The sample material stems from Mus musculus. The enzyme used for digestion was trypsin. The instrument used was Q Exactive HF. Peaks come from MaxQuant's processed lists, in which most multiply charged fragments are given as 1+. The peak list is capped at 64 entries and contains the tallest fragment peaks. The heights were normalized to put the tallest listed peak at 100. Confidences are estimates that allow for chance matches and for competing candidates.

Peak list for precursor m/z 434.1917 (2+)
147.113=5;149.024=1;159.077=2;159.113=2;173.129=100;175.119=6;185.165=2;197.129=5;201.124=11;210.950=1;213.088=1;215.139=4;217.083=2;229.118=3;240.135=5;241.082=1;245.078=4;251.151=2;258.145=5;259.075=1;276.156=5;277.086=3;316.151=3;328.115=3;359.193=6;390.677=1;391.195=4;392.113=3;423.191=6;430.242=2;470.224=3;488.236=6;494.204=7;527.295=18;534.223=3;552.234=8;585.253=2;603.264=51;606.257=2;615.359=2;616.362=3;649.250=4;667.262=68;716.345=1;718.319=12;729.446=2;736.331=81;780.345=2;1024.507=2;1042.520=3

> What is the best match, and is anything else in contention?
#1 SLDEM[+15.9949]EK (confidence 0.99)

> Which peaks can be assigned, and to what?
y(1): 147.11
y(2): 276.16
y(3): 423.19
y(4): 552.23
y(5): 667.26
y(6): 780.35
y(6)++: 390.68
b(2): 201.12
b(3): 316.15
y(2)-H2O: 258.15
y(3)-CH4SO: 359.19
y(4)-CH4SO: 488.24
y(4)-H2O: 534.22
y(5)-CH4SO: 603.26
y(5)-H2O: 649.25
y(6)-CH4SO: 716.35
a(2): 173.13
internal-DE-CO: 217.08
internal-LD: 229.12
internal-DE: 245.08
internal-EM[+15.9949]-H2O: 259.08
internal-EM[+15.9949]: 277.09
internal-DEM[+15.9949]: 392.11

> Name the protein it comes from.
Splicing factor, proline- and glutamine-rich (Sfpq, Q8VIJ6), residues 488 to 494.

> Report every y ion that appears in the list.
y1, y2, y3, y4, y5 and y6.